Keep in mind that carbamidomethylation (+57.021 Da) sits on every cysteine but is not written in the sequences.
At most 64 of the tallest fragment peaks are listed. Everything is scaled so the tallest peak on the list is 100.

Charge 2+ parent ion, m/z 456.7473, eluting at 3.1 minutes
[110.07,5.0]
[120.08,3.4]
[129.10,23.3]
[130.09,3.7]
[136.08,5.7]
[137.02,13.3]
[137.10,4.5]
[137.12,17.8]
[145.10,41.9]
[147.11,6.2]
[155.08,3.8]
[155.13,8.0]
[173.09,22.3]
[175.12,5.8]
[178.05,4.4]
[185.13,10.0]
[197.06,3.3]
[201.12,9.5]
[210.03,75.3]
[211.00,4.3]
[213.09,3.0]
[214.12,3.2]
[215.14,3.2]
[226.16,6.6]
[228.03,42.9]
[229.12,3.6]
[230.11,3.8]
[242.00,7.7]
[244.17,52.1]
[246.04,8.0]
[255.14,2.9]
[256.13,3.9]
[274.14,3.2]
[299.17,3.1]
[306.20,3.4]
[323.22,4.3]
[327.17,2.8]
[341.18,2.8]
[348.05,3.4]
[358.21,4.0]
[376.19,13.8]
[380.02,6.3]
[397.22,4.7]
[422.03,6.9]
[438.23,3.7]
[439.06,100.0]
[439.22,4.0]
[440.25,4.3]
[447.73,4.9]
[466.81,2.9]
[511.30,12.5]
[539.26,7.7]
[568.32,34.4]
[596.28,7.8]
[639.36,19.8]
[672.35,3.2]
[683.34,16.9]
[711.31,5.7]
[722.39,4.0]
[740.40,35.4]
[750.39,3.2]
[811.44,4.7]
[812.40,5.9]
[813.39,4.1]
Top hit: TATAGPGTTK(+8.01)
Probability: 99%
Competing matches: none in contention
PTMs: a heavy SILAC label on K10
Chemical formula: C31[13C]6H65N9[15N]2O15
Calculated mass: 911.4804 Da
Mass error: -0.3 ppm
Intensity explained: 29%
Cleavages seen: 6 of 9
Order taken from the database: P6-T9
Ions assigned: y1 +K(+8.01) = 155.13, y5 = 511.30, y6 +G = 568.32, y7 +A = 639.36, y8 +T = 740.40, y9 +A = 811.44, b2 +TA = 173.09, b3 +T = 274.14, y1-H2O = 137.12, y4-NH3 = 397.22, y8-H2O = 722.39, b2-H2O = 155.08, b3-H2O = 256.13, b4-H2O = 327.17, a2 = 145.10, internal-TAG = 230.11

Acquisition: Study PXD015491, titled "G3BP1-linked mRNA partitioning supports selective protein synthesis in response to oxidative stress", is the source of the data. Derived from Homo sapiens. Sample conditions: strain: PC-3; material: cells; extract: streptavidin pull-down of APEX-biotinylated proteins; silac mix: light empty-vector APEX control and heavy APEX-G3BP1. enzyme=trypsin. The fragmentation method was HCD, and the measurements were made on Orbitrap Fusion Lumos.